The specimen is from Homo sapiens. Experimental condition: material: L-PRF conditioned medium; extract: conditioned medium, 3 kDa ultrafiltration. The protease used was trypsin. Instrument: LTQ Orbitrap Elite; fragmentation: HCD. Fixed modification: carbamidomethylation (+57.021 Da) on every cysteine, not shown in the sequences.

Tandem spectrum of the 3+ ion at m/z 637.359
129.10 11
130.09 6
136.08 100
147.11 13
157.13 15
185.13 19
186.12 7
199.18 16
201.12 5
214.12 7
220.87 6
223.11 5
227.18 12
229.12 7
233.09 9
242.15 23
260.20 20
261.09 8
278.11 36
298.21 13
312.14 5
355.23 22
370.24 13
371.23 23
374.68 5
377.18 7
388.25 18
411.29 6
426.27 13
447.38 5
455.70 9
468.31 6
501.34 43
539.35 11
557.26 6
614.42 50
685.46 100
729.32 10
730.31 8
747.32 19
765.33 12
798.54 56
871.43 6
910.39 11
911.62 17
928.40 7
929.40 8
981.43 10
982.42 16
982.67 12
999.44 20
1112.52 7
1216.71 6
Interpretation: YNVEATSYALLALLQLK (confidence 0.99)
Formula: C89H144N20O26; Share of listed intensity explained: 89%; Backbone bonds with an ion: 12 of 16; From protein: Complement C3 (C3, P01024); Protein positions: 1228-1244; Neutral mass: 1909.055 Da; Stretches of unproven order: Y1-N2, E4-S7
Explained peaks:
  129.10 y1-H2O+
  130.09 y1-NH3+
  136.08 Imm-Y
  147.11 y1+
  157.13 internal AL-CO
  185.13 internal AL
  186.12 internal NV-CO
  199.18 internal LL-CO
  201.12 internal VE-CO
  214.12 internal NV
  227.18 internal LL
  229.12 internal VE
  242.15 internal LQ
  260.20 y2+
  261.09 b2-NH3+
  278.11 b2+
  298.21 internal ALL
  355.23 internal LLQ
  370.24 y3-H2O+
  371.23 y3-NH3+
  377.18 b3+
  388.25 y3+
  426.27 internal ALLQ
  501.34 y4+
  614.42 y5+
  685.46 y6+
  747.32 b7-H2O+
  765.33 b7+
  798.54 y7+
  910.39 b8-H2O+
  911.62 y8+
  928.40 b8+
  929.40 b8+ isotope
  981.43 b9-H2O+
  982.42 b9-NH3+
  982.67 y9+
  999.44 b9+
  1112.52 b10+